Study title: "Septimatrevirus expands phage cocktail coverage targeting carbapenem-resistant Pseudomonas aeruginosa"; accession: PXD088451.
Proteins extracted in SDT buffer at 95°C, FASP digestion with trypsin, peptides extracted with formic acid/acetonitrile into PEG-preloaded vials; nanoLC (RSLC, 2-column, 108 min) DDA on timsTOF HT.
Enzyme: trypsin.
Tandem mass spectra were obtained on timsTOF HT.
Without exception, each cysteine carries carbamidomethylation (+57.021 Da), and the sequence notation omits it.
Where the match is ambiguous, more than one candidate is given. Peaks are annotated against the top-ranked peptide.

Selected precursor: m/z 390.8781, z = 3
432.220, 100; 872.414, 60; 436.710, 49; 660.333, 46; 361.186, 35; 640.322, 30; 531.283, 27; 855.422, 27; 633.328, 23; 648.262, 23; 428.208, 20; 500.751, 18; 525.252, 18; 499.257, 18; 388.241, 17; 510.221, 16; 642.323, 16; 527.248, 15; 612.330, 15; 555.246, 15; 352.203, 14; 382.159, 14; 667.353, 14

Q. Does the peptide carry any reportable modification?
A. No reportable modification.

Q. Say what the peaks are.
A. 361.19 (y3 +EGR), 432.22 (y4 +A), 531.28 (y5 +V), 660.33 (y6 +E), 872.41 (y8 +PD), 436.71 (y8++), 500.75 (y9++ +K), 640.32 (b6), 642.32 (y6-H2O)

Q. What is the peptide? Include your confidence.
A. LGKPDEVAEGR [confident]

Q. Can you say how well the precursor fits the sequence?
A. Taking 390.8753 as the calculated m/z, the error equals +7.2 ppm.